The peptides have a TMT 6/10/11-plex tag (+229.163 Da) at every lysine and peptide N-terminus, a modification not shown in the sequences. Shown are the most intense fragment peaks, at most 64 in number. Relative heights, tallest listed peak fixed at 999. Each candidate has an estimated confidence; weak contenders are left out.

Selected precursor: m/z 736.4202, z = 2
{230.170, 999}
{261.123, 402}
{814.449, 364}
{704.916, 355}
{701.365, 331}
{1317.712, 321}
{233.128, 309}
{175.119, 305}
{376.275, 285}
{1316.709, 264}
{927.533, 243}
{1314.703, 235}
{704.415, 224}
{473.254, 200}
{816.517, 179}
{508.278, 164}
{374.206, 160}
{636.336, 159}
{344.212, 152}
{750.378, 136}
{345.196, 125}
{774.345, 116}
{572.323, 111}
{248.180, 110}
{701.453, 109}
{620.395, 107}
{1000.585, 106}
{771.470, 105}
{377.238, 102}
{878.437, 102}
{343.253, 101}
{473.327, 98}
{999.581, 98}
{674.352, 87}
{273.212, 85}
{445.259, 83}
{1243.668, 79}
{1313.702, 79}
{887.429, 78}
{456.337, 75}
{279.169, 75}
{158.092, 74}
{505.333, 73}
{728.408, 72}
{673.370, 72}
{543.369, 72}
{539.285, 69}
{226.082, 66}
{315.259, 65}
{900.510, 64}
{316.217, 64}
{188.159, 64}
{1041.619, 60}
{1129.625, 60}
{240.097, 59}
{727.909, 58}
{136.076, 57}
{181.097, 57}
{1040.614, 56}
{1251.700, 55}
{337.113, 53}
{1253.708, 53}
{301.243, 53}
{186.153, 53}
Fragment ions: 158.09 (y1-NH3), 175.12 (y1), 230.17 (whole tag), 316.22 (a1), 344.21 (b1), 377.24 (y6-H2O 2+), 445.26 (a2), 473.25 (b2), 572.32 (b3), 673.37 (a4), 701.37 (b4), 727.91 (parent-NH3 2+), 728.41 (parent-NH3 2+ isotope), 771.47 (y6), 814.45 (b5), 900.51 (y7), 927.53 (b6), 999.58 (y8), 1000.59 (y8 isotope), 1040.61 (b7), 1041.62 (b7 isotope)
Likeliest peptide: NEVELLIQER (99%)
Molecular formula: C61[13C]4H111N16[15N]O21 | Theoretical neutral mass: 1470.8245 Da | Intensity explained: 40% | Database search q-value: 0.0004 | Organism: Drosophila melanogaster | Order not fixed by the main ion series: Q8-E9

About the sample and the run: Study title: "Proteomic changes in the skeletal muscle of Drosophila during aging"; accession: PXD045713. Sample source (organism): Drosophila melanogaster. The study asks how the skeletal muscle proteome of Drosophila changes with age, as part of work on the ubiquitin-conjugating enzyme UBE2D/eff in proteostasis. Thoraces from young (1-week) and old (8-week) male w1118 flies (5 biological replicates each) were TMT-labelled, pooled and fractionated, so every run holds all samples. enzyme=trypsin. Tandem mass spectra were obtained on Orbitrap Fusion by means of HCD fragmentation.